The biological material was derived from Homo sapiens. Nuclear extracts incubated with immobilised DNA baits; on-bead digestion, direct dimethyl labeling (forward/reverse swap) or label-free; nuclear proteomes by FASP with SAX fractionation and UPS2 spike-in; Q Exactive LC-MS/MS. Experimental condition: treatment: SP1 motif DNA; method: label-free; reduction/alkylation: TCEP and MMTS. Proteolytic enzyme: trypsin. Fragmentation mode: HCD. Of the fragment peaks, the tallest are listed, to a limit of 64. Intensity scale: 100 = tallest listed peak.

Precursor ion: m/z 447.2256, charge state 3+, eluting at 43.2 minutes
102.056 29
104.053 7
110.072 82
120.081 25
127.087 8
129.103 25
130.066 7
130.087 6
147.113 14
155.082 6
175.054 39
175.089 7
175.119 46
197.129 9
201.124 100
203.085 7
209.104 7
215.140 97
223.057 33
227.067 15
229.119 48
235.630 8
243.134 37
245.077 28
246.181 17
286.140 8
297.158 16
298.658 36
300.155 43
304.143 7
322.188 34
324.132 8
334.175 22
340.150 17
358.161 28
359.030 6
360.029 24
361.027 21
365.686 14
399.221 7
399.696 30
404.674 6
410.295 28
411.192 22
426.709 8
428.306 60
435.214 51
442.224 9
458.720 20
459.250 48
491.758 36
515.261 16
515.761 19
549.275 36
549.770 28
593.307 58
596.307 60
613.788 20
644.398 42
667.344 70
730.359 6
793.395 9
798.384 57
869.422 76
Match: LEDIAMAHHFR
Confidence in the match: firm, 99%
Calculated monoisotopic mass: 1338.6503 Da
Explained intensity: 67%
Source protein: Protein CBFA2T3 (CBFA2T3, O75081)
Protein positions: 344-354
Species: Homo sapiens
Residues the ladder does not order: none
Explained peaks: 175.119 y1, 322.188 y2, 459.250 y3, 596.307 y4, 298.658 y4(2+), 667.344 y5, 334.175 y5(2+), 798.384 y6, 399.696 y6(2+), 869.422 y7, 435.214 y7(2+), 491.758 y8(2+), 549.275 y9(2+), 613.788 y10(2+), 243.134 b2, 358.161 b3, 442.224 y3-NH3, 340.150 b3-H2O, 215.140 a2, 175.089 int. AM-CO, 201.124 int. DI-CO, 203.085 int. AM, 209.104 int. AH, 227.067 int. ED-H2O, 229.119 int. DI, 245.077 int. ED, 300.155 int. DIA, 102.056 imm. E, 104.053 imm. M, 110.072 imm. H, 120.081 imm. F